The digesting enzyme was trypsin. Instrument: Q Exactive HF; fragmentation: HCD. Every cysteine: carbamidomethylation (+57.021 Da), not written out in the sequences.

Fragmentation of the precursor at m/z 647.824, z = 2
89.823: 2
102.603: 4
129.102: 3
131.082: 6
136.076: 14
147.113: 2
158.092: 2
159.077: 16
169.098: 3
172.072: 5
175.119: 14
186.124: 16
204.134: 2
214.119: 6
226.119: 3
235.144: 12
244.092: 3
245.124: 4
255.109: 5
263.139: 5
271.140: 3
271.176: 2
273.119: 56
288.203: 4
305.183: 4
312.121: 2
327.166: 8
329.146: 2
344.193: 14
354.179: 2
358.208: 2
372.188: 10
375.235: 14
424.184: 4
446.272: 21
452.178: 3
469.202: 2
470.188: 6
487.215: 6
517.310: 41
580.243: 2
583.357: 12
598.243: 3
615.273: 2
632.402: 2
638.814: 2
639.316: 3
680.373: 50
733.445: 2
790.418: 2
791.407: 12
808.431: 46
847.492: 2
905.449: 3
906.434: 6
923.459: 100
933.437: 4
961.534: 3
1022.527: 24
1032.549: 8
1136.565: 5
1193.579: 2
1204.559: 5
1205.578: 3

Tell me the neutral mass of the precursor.
The neutral mass is 1293.633 Da, from (m/z − 1.00728) × 2.

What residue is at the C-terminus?
Arginine, R.

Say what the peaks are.
a2	131.082
imm Y	136.076
y1-NH3	158.092
b2	159.077
int GN	172.072
y1	175.119
int NV-CO	186.124
int NV	214.119
int DQ	244.092
a3	245.124
b3-H2O	255.109
int GNV	271.140
y2-NH3	271.176
b3	273.119
y2	288.203
int NVD	329.146
a4	344.193
b4-H2O	354.179
y3-NH3	358.208
b4	372.188
y3	375.235
y4	446.272
b5-H2O	469.202
b5-NH3	470.188
b5	487.215
y5	517.310
b6-NH3	598.243
b6	615.273
precursor-H2O 2+	638.814
precursor-NH3 2+	639.316
y6	680.373
y7-H2O	790.418
y7-NH3	791.407
y7	808.431
y8-H2O	905.449
y8-NH3	906.434
y8	923.459
y9	1022.527
y10	1136.565

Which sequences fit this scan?
1. TGNVDQYAASIR [very strong]
Another precursor seems to contribute: VYANNTITITGK [z=2] - y1 147.113, y2 204.134, b2 263.139, y3 305.183, y6 632.402, y7 733.445, y8 847.492, y9 961.534